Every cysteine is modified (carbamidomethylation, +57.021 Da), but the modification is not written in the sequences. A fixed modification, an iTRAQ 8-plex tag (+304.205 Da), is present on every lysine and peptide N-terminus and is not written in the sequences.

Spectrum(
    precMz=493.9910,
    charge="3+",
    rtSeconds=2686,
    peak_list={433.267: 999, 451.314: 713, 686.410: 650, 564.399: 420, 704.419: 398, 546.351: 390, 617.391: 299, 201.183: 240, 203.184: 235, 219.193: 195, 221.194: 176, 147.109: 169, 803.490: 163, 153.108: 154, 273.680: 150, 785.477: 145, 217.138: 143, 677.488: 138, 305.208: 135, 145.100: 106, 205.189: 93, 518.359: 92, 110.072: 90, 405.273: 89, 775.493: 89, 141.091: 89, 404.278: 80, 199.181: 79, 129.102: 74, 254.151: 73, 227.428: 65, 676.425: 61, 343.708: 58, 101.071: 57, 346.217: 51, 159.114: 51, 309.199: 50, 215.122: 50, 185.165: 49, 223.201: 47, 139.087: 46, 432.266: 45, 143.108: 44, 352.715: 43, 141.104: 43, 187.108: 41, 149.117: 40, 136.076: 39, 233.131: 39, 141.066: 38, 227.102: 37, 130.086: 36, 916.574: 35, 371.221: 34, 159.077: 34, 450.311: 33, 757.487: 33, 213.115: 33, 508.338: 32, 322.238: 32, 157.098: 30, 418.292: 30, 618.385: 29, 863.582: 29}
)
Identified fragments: 101.07 is immonium Q; 141.07 is AS-18 internal; 159.08 is AS internal; 187.11 is SV internal; 305.21 is tag ion; 405.27 is a1; 433.27 is b1; 451.31 is y1; 518.36 is a2; 546.35 is b2; 564.40 is y2; 617.39 is b3; 676.43 is a4; 677.49 is y3; 686.41 is b4-18; 704.42 is b4; 775.49 is a5; 785.48 is b5-18; 803.49 is b5; 863.58 is y5; 916.57 is b6
Peptide matches:
1) QLASVILK [0.99]
Chemical formula: C54[13C]14H122N16[15N]2O17
Calculated monoisotopic mass: 1478.9646 Da
Matched intensity: 61%
Species: Capra hircus
Order not shown by the fragments: none

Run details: The sample is from Capra hircus. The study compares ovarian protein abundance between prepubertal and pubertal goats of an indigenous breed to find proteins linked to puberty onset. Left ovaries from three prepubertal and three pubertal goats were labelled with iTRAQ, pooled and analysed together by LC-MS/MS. Recorded for this sample: strain: Anhui white goat; material: ovary; itraq mix: prepubertal and pubertal ovaries. The digestion used trypsin. The mass spectrometer was Q Exactive HF.